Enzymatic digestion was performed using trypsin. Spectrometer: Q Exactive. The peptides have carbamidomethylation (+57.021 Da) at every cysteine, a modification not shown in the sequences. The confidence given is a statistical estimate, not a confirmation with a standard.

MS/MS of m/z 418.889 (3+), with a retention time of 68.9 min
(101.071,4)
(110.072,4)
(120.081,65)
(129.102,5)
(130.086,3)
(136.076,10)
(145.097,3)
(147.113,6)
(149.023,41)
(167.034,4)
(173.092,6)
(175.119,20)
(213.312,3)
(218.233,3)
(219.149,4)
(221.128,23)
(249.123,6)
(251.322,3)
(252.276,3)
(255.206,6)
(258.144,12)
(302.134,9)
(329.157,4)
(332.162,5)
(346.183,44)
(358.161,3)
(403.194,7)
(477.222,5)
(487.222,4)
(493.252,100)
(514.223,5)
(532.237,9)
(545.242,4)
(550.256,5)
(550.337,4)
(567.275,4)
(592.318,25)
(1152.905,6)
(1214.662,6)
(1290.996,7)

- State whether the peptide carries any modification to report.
  No, none.

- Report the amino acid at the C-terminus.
  Residue: arginine (R).

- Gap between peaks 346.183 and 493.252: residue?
  The gap comes to 147.069. The residue that fits is phenylalanine (F), residue mass 147.068.

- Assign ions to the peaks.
  175.12: y1; 346.18: y3; 493.25: y4; 592.32: y5; 249.12: b2; 550.26: b5; 329.16: y3-NH3; 332.16: b3-H2O; 403.19: b4-H2O; 532.24: b5-H2O; 221.13: a2; 145.10: internal TA-CO; 173.09: internal TA; 302.13: internal TAE; 120.08: immonium F

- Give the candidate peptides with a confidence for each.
  TFTAEIVFGNR (0.99)

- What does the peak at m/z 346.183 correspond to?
  For m/z 346.183, the assignment is y3: the last 3 residues (GNR), charge 1+.